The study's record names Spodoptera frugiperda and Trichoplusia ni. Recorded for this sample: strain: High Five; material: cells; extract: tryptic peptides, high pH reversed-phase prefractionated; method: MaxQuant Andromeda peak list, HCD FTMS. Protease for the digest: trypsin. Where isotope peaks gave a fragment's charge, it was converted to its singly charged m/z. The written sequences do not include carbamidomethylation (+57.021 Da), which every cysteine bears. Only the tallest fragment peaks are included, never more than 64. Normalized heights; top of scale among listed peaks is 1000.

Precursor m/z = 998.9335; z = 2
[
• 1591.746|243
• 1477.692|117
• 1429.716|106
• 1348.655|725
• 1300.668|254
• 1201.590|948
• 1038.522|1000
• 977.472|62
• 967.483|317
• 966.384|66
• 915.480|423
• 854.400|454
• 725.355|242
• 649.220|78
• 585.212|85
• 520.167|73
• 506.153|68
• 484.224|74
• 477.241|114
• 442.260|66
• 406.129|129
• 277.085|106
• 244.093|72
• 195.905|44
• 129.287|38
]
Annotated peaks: y5 = 477.241, y7 +TF = 725.355, y8 +E = 854.400, y9 +I = 967.483, y10 +A = 1038.522, y11 +Y = 1201.590, y12 +F = 1348.655, y13 +E = 1477.692, y14 +N = 1591.746, b2 +M(ox)E = 277.085, b3 +E = 406.129, b4 +N = 520.167, b5 +E = 649.220, b5-CH4SO = 585.212, b8-CH4SO = 966.384, internal EN = 244.093
Suggested sequence: M(ox)EENEFYAIETFGSTGR [confident]
Theoretical neutral mass: 1995.8520 Da; Error: +0.2 ppm; Bonds covered: 10 of 16; Measured neutral mass: 1995.852 Da